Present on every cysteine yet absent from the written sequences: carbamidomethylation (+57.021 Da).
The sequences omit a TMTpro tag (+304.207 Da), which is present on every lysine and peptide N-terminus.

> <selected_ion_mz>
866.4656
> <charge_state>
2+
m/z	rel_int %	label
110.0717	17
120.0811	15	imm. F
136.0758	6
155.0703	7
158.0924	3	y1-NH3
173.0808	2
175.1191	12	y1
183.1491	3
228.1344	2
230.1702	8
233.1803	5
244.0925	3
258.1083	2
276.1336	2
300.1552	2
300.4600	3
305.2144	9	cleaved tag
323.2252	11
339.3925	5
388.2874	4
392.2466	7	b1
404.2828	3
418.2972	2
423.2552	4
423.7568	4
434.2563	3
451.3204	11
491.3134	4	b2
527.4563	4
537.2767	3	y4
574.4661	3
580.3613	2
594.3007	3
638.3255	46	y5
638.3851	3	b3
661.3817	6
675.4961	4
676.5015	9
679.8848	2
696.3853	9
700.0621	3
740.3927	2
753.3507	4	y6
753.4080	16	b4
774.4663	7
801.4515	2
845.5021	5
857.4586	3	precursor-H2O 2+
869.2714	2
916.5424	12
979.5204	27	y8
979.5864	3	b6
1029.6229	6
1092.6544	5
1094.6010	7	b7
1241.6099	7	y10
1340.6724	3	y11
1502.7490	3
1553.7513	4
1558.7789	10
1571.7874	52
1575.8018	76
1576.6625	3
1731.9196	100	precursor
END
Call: SVFDLIDTFQSR
P(correct): 0.99
Elemental formula: C72[13C]7H123N17[15N]2O24
Precursor error: +0.1 ppm
Backbone bonds with an ion: 8 of 11
Source protein: Coiled-coil domain-containing protein 80 (CCDC80, A0A9F2QUG8)
Residues: 731-742
Order not shown by the fragments: F9-S11

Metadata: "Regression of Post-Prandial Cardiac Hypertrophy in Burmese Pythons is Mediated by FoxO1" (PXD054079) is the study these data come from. Species sampled: Python bivittatus. Conditions of this sample: material: heart ventricle tissue; mixed: pooled feeding timepoints (TMT multiplex). Digest: trypsin. For these measurements the instrument was Q Exactive HF-X. These are deconvoluted peaks, so an ion of higher charge, the precursor included, can appear at its 1+ m/z.